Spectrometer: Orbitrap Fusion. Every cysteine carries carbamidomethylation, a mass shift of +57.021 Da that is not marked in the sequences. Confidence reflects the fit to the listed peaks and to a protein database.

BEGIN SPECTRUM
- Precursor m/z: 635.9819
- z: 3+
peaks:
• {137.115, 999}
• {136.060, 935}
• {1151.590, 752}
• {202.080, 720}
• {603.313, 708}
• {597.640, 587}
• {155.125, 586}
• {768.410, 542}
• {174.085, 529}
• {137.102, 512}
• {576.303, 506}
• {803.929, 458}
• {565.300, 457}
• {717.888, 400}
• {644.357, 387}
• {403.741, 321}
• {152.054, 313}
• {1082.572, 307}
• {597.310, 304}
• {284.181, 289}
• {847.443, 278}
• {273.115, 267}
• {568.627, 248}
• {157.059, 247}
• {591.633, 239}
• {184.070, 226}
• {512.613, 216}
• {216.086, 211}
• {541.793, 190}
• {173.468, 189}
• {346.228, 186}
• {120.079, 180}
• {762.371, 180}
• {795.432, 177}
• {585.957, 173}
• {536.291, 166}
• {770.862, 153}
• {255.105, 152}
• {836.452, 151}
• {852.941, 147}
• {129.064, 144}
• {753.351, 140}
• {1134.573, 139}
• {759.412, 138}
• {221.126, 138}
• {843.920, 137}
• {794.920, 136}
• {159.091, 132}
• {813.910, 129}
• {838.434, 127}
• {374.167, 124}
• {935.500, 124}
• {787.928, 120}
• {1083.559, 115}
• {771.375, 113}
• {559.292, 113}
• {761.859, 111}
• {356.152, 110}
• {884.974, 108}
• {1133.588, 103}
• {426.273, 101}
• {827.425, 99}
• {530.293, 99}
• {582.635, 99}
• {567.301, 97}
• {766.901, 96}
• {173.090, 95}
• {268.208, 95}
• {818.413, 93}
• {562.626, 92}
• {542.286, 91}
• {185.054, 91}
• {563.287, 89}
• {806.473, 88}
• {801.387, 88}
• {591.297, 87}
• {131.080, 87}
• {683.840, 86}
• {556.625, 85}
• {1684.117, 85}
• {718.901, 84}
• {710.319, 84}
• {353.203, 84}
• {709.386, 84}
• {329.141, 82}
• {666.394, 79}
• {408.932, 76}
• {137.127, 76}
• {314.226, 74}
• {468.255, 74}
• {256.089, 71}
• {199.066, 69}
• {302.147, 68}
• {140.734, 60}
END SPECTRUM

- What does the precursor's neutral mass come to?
  The neutral mass is 1904.924 Da, from (m/z − 1.00728) × 3.

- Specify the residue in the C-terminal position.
  K, lysine.

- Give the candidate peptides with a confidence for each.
  - NSATFK[+8.0142]S[+79.9663]FEDR[+10.0083]VGTIK[+8.0142] | very high

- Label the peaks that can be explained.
  155.13 y1+
268.21 y2+
426.27 y4+
346.23 y6++
806.47 y7+
403.74 y7++
468.26 y8++
1082.57 y9+
541.79 y9++
202.08 b2+
273.12 b3+
374.17 b4+
137.12 y1-H2O+
1151.59 y10-H3PO4+
576.30 y10-H3PO4++
644.36 y11-H3PO4++
717.89 y12-H3PO4++
768.41 y13-H3PO4++
803.93 y14-H3PO4++
843.92 y14-H2O++
847.44 y15-H3PO4++
184.07 b2-H2O+
185.05 b2-NH3+
255.11 b3-H2O+
256.09 b3-NH3+
356.15 b4-H2O+
770.86 b14-H3PO4++
174.09 a2+
603.31 parent-H3PO4+++
173.09 int AT
284.18 int FK[+8.0142]
120.08 immonium F
542.29 y9++ isotope
771.38 b14-H3PO4++ isotope
1083.56 y9+ isotope

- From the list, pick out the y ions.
  y1, y2, y4, y6, y7, y8 and y9.